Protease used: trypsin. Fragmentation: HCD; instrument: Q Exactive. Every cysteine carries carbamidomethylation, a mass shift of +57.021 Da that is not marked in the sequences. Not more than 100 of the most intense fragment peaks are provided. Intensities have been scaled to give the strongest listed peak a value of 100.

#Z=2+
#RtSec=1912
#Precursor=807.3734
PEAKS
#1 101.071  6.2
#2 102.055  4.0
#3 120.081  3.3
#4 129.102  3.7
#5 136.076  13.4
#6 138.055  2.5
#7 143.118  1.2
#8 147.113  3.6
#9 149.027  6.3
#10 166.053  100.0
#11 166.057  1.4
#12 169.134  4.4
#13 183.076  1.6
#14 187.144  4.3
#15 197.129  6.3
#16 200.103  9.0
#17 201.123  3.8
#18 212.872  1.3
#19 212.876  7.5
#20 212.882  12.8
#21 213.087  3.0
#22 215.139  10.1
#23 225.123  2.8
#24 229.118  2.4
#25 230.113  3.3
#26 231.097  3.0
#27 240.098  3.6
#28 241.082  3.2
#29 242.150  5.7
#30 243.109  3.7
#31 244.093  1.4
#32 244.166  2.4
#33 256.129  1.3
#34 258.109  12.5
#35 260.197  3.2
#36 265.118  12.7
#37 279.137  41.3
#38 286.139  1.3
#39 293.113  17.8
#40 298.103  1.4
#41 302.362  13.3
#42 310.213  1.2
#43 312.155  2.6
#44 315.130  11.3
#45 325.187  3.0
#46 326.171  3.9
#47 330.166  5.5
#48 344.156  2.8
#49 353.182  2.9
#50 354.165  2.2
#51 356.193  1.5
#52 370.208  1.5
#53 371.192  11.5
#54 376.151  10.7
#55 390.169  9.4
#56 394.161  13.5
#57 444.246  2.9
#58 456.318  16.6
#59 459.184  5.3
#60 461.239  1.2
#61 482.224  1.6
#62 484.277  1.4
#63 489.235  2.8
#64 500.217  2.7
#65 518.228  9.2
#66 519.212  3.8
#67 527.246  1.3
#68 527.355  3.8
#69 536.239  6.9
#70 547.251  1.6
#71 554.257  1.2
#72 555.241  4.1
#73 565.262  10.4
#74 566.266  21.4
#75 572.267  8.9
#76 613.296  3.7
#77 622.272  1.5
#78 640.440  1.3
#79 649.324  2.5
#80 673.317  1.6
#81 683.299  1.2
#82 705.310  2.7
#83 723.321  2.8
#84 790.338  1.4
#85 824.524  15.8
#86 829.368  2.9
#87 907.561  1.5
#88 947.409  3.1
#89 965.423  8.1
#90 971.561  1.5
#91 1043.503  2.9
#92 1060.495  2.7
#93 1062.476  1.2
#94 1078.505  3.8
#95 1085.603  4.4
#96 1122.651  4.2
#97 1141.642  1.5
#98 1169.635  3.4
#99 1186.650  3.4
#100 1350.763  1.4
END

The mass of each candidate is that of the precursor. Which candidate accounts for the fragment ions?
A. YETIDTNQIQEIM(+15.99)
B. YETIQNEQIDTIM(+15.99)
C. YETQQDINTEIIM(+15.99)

Answer: A (YETIDTNQIQEIM(+15.99)). Count the b and y ions that match: 10 for A, 4 for B and 4 for C.

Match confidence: secure, 99%
Explained peaks: 166.05 (y1), 279.14 (y2), 293.11 (b2), 394.16 (b3), 136.08 (imm(Y)), 265.12 (a2), 258.11 (QE internal), 371.19 (IQE internal), 376.15 (b3-H2O), 215.14 (y2-CH4SO), 390.17 (y3-H2O), 518.23 (y4-H2O), 965.42 (b8), 536.24 (y4), 101.07 (imm(Q)), 242.15 (QI internal), 330.17 (TID internal), 459.18 (DTNQ internal), 102.06 (imm(E)), 1078.51 (b9), 519.21 (y4-NH3), 201.12 (ID-CO internal), 243.11 (NQ internal), 240.10 (QE-H2O internal), 230.11 (QE-CO internal), 947.41 (b8-H2O), 231.10 (ET internal), 213.09 (ET-H2O internal), 353.18 (IQE-H2O internal), 1043.50 (y9-CH4SO), 344.16 (TNQ internal), 723.32 (b6), 489.24 (b4-H2O), 1060.50 (b9-H2O), 705.31 (b6-H2O), 312.16 (TID-H2O internal), 649.32 (y5), 229.12 (ID internal), 622.27 (b5), 370.21 (QIQ internal), 356.19 (NQI internal), 484.28 (IQEI internal)